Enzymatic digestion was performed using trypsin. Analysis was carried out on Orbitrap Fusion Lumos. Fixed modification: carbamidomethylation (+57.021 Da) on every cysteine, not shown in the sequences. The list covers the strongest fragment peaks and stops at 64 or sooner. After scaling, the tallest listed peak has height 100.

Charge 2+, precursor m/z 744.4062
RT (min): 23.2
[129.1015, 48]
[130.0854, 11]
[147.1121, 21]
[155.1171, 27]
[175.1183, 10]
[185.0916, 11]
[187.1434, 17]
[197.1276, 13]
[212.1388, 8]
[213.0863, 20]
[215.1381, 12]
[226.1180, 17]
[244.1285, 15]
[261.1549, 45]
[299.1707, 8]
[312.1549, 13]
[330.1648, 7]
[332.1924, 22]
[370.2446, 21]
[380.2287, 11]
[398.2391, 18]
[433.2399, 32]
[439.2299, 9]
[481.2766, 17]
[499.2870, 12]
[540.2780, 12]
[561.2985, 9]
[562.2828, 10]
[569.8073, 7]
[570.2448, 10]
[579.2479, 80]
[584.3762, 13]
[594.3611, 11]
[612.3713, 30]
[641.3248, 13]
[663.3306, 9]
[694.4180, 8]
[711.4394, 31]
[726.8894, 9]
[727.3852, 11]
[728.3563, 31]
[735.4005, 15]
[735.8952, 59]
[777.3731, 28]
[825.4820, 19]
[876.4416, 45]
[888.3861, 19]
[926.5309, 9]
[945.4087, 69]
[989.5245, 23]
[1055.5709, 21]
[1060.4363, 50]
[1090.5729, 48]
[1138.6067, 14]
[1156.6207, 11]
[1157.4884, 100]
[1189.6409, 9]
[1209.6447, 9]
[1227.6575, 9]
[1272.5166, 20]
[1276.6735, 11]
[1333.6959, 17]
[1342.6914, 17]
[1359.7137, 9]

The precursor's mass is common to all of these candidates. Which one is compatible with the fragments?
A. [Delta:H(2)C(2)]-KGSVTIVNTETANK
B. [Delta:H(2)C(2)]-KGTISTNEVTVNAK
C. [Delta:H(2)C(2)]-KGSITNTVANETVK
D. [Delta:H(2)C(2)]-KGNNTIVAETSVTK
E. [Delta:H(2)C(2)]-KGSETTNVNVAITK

A, [Delta:H(2)C(2)]-KGSVTIVNTETANK. Looking at matched b and y ions, we get 25 for A, 7 for B, 7 for C, 6 for D and 7 for E.

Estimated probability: 90%
Peak labels:
  735.8952 precursor-NH3²⁺
  129.1015 y1-H2O
  1090.5729 y10
  261.1549 y2
  876.4416 y8
  433.2399 y4
  711.4394 b7
  612.3713 b6
  777.3731 y7
  155.1171 b1
  989.5245 y9
  332.1924 y3
  1055.5709 b10
  370.2446 a4
  147.1121 y1
  825.4820 b8
  398.2391 b4
  187.1434 TI-CO internal
  481.2766 b5-H2O
  1333.6959 y13
  244.1285 y2-NH3
  735.4005 precursor-H2O²⁺
  1138.6067 b11-H2O
  197.1276 TI-H2O internal
  584.3762 a6
  215.1381 TI internal
  499.2870 b5
  380.2287 b4-H2O
  1276.6735 y12
  594.3611 b6-H2O
  130.0854 y1-NH3
  1156.6207 b11
  562.2828 y5
  1227.6575 b12
  1209.6447 b12-H2O
  663.3306 y6
  1189.6409 y11
  926.5309 b9
  212.1388 b2
  694.4180 b7-NH3
  299.1707 b3
  569.8073 b11-H2O²⁺